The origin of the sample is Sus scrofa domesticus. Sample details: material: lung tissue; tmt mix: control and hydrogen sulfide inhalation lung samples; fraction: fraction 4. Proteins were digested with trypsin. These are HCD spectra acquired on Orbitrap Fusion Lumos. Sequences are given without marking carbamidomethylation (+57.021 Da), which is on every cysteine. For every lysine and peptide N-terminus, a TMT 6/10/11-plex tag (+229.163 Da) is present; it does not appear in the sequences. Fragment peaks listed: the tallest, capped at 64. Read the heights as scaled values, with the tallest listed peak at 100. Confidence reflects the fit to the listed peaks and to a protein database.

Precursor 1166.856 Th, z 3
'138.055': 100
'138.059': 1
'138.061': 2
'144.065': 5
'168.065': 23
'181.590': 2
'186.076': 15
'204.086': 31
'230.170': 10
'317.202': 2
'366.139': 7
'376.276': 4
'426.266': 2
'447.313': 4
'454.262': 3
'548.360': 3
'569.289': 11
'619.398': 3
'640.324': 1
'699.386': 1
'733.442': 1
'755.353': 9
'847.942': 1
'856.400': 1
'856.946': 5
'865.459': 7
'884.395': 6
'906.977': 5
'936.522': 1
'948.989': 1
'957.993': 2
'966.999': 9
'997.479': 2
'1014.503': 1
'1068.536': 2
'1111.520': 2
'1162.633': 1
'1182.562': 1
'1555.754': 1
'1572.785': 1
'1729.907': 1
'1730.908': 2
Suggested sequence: SHDADELNATAK plus an N-glycan near 1769 Da; its composition is open (good)
Measured neutral mass: 3497.546 Da
Peak labels:
'138.055': 100 "HexNAc fragment oxonium"
'138.059': 1 "?"
'138.061': 2 "?"
'144.065': 5 "HexNAc fragment oxonium"
'168.065': 23 "HexNAc-2H2O oxonium"
'181.590': 2 "?"
'186.076': 15 "HexNAc-H2O oxonium"
'204.086': 31 "HexNAc oxonium"
'230.170': 10 "whole tag"
'317.202': 2 "b1"
'366.139': 7 "HexHexNAc oxonium"
'376.276': 4 "y1"
'426.266': 2 "a2"
'447.313': 4 "y2"
'454.262': 3 "b2"
'548.360': 3 "y3"
'569.289': 11 "b3"
'619.398': 3 "y4"
'640.324': 1 "b4"
'699.386': 1 "?"
'733.442': 1 "y5"
'755.353': 9 "b5"
'847.942': 1 "?"
'856.400': 1 "a6"
'856.946': 5 "?"
'865.459': 7 "Y0²⁺"
'884.395': 6 "b6"
'906.977': 5 "?"
'936.522': 1 "?"
'948.989': 1 "?"
'957.993': 2 "?"
'966.999': 9 "Y1²⁺"
'997.479': 2 "b7"
'1014.503': 1 "?"
'1068.536': 2 "Y2²⁺"
'1111.520': 2 "b8"
'1162.633': 1 "?"
'1182.562': 1 "b9"
'1555.754': 1 "?"
'1572.785': 1 "?"
'1729.907': 1 "Y0"
'1730.908': 2 "Y0 M+1"